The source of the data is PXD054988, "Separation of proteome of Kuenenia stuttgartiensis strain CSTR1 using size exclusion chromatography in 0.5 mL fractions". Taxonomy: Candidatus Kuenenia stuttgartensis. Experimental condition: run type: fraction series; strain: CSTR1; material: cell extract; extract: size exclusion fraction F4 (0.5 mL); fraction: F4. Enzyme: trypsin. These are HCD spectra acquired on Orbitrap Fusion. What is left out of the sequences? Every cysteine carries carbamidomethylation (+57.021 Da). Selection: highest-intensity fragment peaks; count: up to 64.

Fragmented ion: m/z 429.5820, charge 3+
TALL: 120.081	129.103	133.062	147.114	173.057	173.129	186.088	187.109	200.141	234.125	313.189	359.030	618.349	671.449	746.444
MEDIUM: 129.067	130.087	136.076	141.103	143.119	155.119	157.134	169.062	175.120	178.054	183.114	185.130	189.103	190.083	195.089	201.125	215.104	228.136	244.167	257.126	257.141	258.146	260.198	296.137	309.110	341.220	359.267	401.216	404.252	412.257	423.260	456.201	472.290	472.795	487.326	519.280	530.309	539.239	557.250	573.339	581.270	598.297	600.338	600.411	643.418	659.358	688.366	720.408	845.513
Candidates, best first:
1) NLDVVKVDKEK: 0.99
Mods: none; Intensity explained: 28%; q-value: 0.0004; Source protein: Large ribosomal subunit protein uL3 (rplC, A0A2C9CKH7); Location: 174-184; Precursor neutral mass: 1285.724 Da
Ions assigned:
129.10,y1-H2O
130.09,y1-NH3
147.11,y1
200.14,a2
228.14,b2
258.15,y2-H2O
404.25,y3
423.26,y7++
472.80,y8++
519.28,y4
530.31,y9++
600.34,y5-H2O
618.35,y5
746.44,y6
845.51,y7